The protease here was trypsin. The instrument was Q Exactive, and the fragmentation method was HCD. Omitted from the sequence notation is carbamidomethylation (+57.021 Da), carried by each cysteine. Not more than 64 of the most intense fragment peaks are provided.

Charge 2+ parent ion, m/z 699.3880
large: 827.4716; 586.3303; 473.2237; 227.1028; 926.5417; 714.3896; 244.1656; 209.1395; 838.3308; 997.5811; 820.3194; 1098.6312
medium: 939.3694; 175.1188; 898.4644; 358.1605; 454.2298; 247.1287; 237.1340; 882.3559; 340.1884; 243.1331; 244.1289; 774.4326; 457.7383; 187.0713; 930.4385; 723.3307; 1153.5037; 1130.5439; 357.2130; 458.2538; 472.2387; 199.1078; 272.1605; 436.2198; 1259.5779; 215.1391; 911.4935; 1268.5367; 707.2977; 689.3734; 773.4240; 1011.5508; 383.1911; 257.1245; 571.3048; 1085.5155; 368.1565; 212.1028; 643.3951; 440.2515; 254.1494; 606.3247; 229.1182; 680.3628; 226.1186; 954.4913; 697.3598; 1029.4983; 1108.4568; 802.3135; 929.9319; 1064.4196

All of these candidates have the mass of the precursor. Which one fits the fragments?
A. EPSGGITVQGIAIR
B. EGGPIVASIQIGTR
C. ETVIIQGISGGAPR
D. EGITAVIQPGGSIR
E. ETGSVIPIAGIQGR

Choice D (EGITAVIQPGGSIR).

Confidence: 99%
Ion assignments: 175.1188 [y1] | 586.3303 [y6] | 714.3896 [y7] | 827.4716 [y8] | 926.5417 [y9] | 997.5811 [y10] | 1098.6312 [y11] | 187.0713 [b2] | 472.2387 [b5] | 571.3048 [b6] | 697.3598 [y7-NH3] | 383.1911 [b4-H2O] | 454.2298 [b5-H2O] | 272.1605 [a3] | 212.1028 [PGG internal]